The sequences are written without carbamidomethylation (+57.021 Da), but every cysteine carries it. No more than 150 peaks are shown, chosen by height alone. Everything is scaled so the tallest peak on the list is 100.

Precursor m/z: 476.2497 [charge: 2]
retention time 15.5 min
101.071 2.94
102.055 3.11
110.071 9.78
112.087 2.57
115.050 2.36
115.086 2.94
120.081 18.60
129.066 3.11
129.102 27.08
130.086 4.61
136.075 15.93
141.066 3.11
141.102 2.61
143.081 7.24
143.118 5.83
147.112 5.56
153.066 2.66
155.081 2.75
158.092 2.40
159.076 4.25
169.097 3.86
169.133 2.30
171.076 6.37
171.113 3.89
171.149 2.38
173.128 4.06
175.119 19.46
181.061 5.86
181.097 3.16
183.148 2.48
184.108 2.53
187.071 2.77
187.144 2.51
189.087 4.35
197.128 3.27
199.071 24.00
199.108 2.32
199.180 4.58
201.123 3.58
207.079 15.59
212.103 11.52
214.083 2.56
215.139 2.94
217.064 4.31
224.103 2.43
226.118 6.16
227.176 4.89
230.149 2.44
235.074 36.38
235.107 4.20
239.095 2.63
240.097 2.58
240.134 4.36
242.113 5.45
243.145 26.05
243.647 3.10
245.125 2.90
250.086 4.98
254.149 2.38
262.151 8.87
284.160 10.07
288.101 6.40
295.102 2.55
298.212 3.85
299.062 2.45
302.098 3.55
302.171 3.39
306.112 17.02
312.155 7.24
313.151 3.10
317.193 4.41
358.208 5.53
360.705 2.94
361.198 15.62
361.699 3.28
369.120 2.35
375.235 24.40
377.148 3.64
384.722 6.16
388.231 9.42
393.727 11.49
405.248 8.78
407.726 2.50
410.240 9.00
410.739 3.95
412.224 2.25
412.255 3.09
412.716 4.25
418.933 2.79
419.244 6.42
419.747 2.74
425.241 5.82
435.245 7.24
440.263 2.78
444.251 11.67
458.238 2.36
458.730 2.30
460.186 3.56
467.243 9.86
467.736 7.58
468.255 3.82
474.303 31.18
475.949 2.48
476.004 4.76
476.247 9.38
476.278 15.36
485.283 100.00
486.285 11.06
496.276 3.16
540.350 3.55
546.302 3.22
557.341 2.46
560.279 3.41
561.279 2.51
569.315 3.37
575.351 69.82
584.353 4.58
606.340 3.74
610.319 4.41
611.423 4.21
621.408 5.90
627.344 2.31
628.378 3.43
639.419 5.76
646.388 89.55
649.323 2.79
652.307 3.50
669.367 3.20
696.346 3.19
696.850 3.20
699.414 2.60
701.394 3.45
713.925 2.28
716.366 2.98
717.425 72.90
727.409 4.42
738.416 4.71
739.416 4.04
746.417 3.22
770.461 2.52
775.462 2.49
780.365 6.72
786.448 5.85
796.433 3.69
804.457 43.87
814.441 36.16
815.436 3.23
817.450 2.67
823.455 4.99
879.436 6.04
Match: M(+15.99)SAATVLSR
Estimated confidence: high
Elemental formula: C38H70N12O14S | Theoretical neutral mass: 950.4855 Da | Matched intensity: 45% | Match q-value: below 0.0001 | Species: Homo sapiens | Observed mass: 950.485 Da
Marked peaks:
y1	175.119
y2	262.151
y3	375.235
y4	474.303
y5	575.351
y6	646.388
y7	717.425
y8	804.457
b2	235.074
b3	306.112
b4	377.148
y1-NH3	158.092
y2-NH3	245.125
y3-NH3	358.208
y5-H2O	557.341
y6-H2O	628.378
y7-H2O	699.414
y8-H2O	786.448
y8-H2O 2+	393.727
b2-CH4SO	171.076
b2-H2O	217.064
b3-CH4SO	242.113
b3-H2O	288.101
b4-CH4SO	313.151
b5-H2O	460.186
a2	207.079
precursor-CH4SO 2+	444.251
precursor-H2O 2+	467.243
precursor-NH3 2+	467.736
precursor 2+	476.247
internal AA-CO	115.086
internal SA-H2O	141.066
internal AA	143.081
internal SA	159.076
internal TV-CO	173.128
internal TV	201.123
imm(R-NH3)	112.087

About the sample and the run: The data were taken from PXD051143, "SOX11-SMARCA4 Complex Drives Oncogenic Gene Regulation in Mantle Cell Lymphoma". Sample species: Homo sapiens. The proteins were cleaved with trypsin. Acquisition: HCD on Orbitrap Fusion Lumos.